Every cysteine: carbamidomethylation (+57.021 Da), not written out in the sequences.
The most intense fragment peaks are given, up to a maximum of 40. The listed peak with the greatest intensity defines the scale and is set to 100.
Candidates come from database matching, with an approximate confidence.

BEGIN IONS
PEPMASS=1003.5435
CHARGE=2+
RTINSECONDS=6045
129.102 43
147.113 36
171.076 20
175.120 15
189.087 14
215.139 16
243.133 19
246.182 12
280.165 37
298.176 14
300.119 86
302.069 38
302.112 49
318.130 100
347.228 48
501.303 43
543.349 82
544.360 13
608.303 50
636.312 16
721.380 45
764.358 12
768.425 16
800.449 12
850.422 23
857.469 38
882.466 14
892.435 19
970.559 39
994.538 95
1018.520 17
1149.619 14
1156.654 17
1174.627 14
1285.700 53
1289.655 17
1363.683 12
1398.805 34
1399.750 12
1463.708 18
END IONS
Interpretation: ELLDHLESVLANEPVTVK, probability 99%
Chemical formula: C89H148N22O30; Explained intensity: 57%; Precursor neutral mass: 2005.072 Da; Order not fixed by the main ion series: E1-L2, L3-D4, S8-V9, A11-E13, P14-V15
What each peak is:
129.10 → y1-H2O
147.11 → y1
215.14 → a2
243.13 → b2
246.18 → y2
280.17 → int PVT-H2O
298.18 → int PVT
347.23 → y3
543.35 → y5
608.30 → b5
721.38 → b6
768.43 → y14++
850.42 → b7
857.47 → y8
882.47 → y16++
970.56 → y9
994.54 → precursor-H2O++
1018.52 → b9-H2O
1149.62 → b10
1156.65 → y11
1285.70 → y12

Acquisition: The sample comes from Arabidopsis thaliana. Sample details: strain: Columbia-0; genotype: wild type. The digest was prepared with trypsin. The instrument was Q Exactive HF, and the fragmentation method was HCD.